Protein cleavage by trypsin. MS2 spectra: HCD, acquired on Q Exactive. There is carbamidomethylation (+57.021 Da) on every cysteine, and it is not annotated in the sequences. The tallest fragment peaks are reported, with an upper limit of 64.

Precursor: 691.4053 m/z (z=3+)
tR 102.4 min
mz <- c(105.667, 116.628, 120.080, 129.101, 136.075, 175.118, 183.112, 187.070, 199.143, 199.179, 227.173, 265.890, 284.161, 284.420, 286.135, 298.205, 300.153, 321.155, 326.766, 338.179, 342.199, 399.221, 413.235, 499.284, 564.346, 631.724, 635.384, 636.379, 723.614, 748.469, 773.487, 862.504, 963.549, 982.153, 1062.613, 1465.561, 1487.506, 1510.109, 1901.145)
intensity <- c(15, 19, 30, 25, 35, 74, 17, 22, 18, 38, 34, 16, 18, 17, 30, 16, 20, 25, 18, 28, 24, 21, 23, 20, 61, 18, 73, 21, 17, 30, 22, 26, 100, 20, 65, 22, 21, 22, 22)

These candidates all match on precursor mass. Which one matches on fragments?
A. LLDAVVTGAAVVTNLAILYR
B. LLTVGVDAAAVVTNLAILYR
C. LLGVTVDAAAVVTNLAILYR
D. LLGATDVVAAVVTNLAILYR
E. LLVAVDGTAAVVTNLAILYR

Selected: A, LLDAVVTGAAVVTNLAILYR. Matches among the b and y ions: 11 for A, 9 for B, 9 for C, 9 for D and 9 for E.

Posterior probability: 0.99
Peaks accounted for: Imm-Y (136.075); y1 (175.118); int DA (187.070); int VV (199.143); a2 (199.179); b2 (227.173); int DAV (286.135); int LDA (300.153); y2-NH3 (321.155); y2 (338.179); b3 (342.199); int LDAV (399.221); b4 (413.235); y4 (564.346); y5 (635.384); y6 (748.469); y7 (862.504); y8 (963.549); y9 (1062.613)